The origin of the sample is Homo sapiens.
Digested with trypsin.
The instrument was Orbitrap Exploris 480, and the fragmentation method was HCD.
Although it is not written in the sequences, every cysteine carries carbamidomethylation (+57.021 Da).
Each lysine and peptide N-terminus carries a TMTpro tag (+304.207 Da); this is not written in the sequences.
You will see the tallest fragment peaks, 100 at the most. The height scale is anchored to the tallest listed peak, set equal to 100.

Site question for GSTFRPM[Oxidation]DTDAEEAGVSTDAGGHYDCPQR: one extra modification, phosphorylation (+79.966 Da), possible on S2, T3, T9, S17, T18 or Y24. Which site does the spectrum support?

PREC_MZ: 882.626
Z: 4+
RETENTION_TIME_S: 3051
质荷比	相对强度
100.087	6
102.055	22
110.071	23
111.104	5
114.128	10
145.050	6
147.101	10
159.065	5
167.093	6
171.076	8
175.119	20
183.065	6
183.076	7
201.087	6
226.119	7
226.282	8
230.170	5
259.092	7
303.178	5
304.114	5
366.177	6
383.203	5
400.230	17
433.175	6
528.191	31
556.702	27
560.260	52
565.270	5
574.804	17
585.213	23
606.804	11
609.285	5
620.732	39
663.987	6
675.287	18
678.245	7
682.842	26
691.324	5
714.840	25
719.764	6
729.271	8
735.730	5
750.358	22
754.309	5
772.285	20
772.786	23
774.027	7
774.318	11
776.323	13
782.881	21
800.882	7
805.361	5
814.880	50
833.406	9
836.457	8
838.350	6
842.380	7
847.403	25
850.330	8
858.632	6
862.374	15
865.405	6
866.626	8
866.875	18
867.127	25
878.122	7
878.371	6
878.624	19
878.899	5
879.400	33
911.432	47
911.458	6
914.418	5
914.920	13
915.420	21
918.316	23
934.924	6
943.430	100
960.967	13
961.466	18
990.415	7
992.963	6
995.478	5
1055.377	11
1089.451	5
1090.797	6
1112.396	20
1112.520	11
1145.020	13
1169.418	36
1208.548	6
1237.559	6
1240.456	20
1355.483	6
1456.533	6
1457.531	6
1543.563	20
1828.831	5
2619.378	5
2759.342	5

The site is Y24, that is, GSTFRPM[Oxidation]DTDAEEAGVSTDAGGHY[Phospho]DCPQR. Localization to Y24 is in line with y7++ at 528.191, y10++ at 620.732 and y9 at 1169.418; localization to T18 is not. Agreement with y7++ at 528.191, y10++ at 620.732 and y9 at 1169.418 is found for Y24 but not for S17. Y24 fits y10++ at 620.732, b12++ at 814.880 and b15++ at 943.430; the alternative, T9, fails to.

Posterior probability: 99%
Identified fragments: 102.055 E immonium | 110.071 H immonium | 175.119 y1 | 183.076 AE-H2O internal | 201.087 AE internal | 226.119 PQ internal | 259.092 EE internal | 303.178 y2 | 304.114 STD internal | 383.203 y3-NH3 | 400.230 y3 | 528.191 y7++ | 556.702 y8++ | 560.260 y4 | 585.213 y9++ | 606.804 b8++ | 620.732 y10++ | 675.287 y5 | 678.245 y11++ | 714.840 b10++ | 719.764 y12-H2O++ | 750.358 b11++ | 772.285 y13++ | 772.786 y13++ M+1 | 814.880 b12++ | 836.457 b5-NH3 | 850.330 y15++ | 866.626 precursor-CH4SO++++ | 866.875 precursor-CH4SO++++ M+1 | 867.127 precursor-CH4SO++++ M+2 | 878.122 precursor-H2O++++ | 878.371 precursor-NH3++++ | 878.624 precursor-NH3++++ M+1 | 879.400 b13++ | 914.920 b14++ | 915.420 b14++ M+1 | 918.316 y6 | 934.924 b15-NH3++ | 943.430 b15++ | 992.963 b16++ | 1055.377 y7 | 1112.396 y8 | 1169.418 y9 | 1208.548 b21++ | 1240.456 y10 | 1355.483 y11 | 1456.533 y12 | 1457.531 y12 M+1 | 1543.563 y13 | 1828.831 b14